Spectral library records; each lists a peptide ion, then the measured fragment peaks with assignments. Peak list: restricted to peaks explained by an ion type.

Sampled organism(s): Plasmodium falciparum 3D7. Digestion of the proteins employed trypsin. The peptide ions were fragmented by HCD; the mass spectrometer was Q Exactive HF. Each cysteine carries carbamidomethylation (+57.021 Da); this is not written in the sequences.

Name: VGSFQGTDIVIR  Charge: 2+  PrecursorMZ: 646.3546
101.071 [15%][imm. Q] 120.081 [100%][imm. F] 129.102 [12%][a2] 145.061 [5%][int(GS)] 157.097 [32%][b2] 158.092 [6%][y1-17] 175.119 [43%][y1] 185.165 [6%][int(IV-28)] 207.113 [36%][int(SF-28)] 213.160 [4%][int(IV)]
226.118 [18%][b3-18] 235.108 [10%][int(SF)] 244.129 [24%][b3] 271.176 [10%][y2-17] 274.117 [9%][int(GSF-18)] 276.134 [15%][int(FQ)] 288.202 [14%][y2] 292.130 [5%][int(GSF)] 370.245 [3%][y3-17] 373.188 [4%][b4-18]
387.188 [7%][int(GTDI)] 387.270 [15%][y3] 442.253 [9%][y8-18(2+)] 500.355 [52%][y4] 615.381 [13%][y5] 716.429 [14%][y6] 755.442 [5%][y7-18] 773.451 [100%][y7] 883.499 [11%][y8-18] 884.484 [39%][y8-17]
901.510 [34%][y8] 1048.577 [12%][y9] 1135.615 [5%][y10] 1192.628 [14%][y11]
Chance of being right: 0.99

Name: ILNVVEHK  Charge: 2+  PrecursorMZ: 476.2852
72.081 [14%][imm. V] 84.045 [4%][imm. E-18] 84.081 [23%][imm. K-17] 86.097 [100%][imm. L/I] 87.056 [8%][imm. N] 102.055 [4%][imm. E] 110.072 [29%][imm. H] 129.102 [24%][y1-18] 130.086 [9%][y1-17] 147.113 [12%][y1]
186.124 [6%][int(NV-28)] 199.180 [18%][a2] 200.139 [2%][int(LN-28)] 214.119 [4%][int(NV)] 227.175 [4%][b2] 228.134 [4%][int(LN)] 266.161 [6%][y2-18] 284.171 [11%][y2] 313.186 [3%][int(NVV)] 341.219 [1%][b3]
395.204 [4%][y3-18] 413.215 [3%][y3] 512.282 [4%][y4] 611.353 [3%][y5] 708.373 [2%][y6-17] 725.398 [5%][y6] 838.475 [3%][y7]
Chance of being right: 0.99